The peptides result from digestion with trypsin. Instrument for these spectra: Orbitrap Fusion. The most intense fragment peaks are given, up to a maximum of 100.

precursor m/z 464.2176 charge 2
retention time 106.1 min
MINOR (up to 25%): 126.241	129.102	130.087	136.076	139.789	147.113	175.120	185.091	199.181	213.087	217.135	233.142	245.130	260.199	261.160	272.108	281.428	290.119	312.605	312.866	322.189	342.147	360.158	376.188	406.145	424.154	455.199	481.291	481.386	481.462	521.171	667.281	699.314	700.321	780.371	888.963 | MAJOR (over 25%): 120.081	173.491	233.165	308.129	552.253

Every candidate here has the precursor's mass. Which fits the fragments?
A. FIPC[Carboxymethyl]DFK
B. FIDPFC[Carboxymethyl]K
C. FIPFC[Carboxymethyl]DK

Answer B: FIDPFC[Carboxymethyl]K. Matched b and y ion counts: 4 for A, 8 for B and 4 for C.

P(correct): 99%
Assignments: y1 at 147.113, y2 at 308.129, y3 at 455.199, y4 at 552.253, y5 at 667.281, y6 at 780.371, b2 at 261.160, b3 at 376.188, y1-18 at 129.102, y1-17 at 130.087, y2-18 at 290.119, a2 at 233.165, internal DP at 213.087, internal PF-28 at 217.135, internal PF at 245.130, internal DPF at 360.158, internal PFC[Carboxymethyl] at 406.145, internal DPFC[Carboxymethyl] at 521.171, F immonium at 120.081